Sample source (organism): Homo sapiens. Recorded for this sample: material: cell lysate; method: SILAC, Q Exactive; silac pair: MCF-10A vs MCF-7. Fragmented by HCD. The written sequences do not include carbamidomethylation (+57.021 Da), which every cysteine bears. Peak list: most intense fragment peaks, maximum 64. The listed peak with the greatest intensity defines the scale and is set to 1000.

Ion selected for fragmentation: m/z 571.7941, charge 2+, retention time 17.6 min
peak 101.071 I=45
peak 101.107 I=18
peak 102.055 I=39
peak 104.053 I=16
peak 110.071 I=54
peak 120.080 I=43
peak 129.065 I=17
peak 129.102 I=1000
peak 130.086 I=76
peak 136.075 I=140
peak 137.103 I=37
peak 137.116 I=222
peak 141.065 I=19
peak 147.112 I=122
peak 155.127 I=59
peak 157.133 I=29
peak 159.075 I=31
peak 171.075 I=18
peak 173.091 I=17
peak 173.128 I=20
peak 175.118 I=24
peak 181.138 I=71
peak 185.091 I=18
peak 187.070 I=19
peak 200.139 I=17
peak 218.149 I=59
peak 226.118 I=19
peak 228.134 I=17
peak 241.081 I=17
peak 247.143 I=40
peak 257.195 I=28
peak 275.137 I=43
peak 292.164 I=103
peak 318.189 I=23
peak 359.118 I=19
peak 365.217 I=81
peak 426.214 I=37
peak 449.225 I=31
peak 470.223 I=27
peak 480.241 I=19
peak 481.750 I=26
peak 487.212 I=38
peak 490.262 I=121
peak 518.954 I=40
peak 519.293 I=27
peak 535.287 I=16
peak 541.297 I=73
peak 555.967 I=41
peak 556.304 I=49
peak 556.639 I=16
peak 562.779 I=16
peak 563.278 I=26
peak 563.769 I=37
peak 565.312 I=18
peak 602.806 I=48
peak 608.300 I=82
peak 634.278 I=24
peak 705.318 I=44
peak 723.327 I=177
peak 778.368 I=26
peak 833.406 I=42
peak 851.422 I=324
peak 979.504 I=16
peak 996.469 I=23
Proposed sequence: YKKDGADFAK (confidence 0.99)
Modified residues: none
Chemical formula: C52H79N13O16
Calculated mass: 1141.5768 Da
Error: -2.7 ppm
Share of listed intensity explained: 70%
Precursor neutral mass: 1141.574 Da
Residues whose order the peaks leave open: G5-A6
Fragment assignments: 147.11 = y(1); 218.15 = y(2); 365.22 = y(3); 480.24 = y(4); 608.30 = y(6); 723.33 = y(7); 851.42 = y(8); 426.21 = y(8)++; 979.50 = y(9); 490.26 = y(9)++; 292.16 = b(2); 535.29 = b(4); 778.37 = b(7); 996.47 = b(9); 129.10 = y(1)-H2O; 130.09 = y(1)-NH3; 200.14 = y(2)-H2O; 705.32 = y(7)-H2O; 833.41 = y(8)-H2O; 481.75 = y(9)-NH3++; 275.14 = b(2)-NH3; 563.28 = precursor-NH3++; 101.07 = int. GA-CO; 129.07 = int. GA; 159.08 = int. AD-CO; 187.07 = int. AD; 257.20 = int. KK; 359.12 = int. DGAD; 101.11 = immonium K; 120.08 = immonium F; 136.08 = immonium Y